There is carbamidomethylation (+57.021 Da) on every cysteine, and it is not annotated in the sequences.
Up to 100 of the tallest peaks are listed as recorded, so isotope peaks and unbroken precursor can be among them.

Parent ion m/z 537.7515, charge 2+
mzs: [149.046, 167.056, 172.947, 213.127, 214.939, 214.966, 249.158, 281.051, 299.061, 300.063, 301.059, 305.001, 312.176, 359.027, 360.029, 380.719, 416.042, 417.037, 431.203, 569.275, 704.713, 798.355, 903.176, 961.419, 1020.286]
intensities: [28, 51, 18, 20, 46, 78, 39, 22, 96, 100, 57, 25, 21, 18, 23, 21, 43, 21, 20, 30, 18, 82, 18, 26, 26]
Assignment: LYGGDQEHR, probability 99%
Mods: none; Theoretical neutral mass: 1073.4890 Da; Precursor error: -0.5 ppm; Bond coverage: 4 of 8; Source protein: Glycogen phosphorylase (glgP, P9WMW1); Location: 245-253; Protein's organism: Mycobacterium tuberculosis; Order not shown by the fragments: G3-D5, Q6-E7, H8-R9
Interpreted peaks:
798.36,y7
249.16,a2
569.28,y4
961.42,y8
312.18,y2

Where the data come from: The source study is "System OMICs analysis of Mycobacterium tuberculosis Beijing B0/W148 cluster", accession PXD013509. The sample was taken from Mycobacterium tuberculosis. The sample: material: cells; medium: Middlebrook 7H9 with OADC; extract: whole-cell lysate, in-gel trypsin digest. Peptides were generated by digestion with trypsin. Recorded on Q Exactive.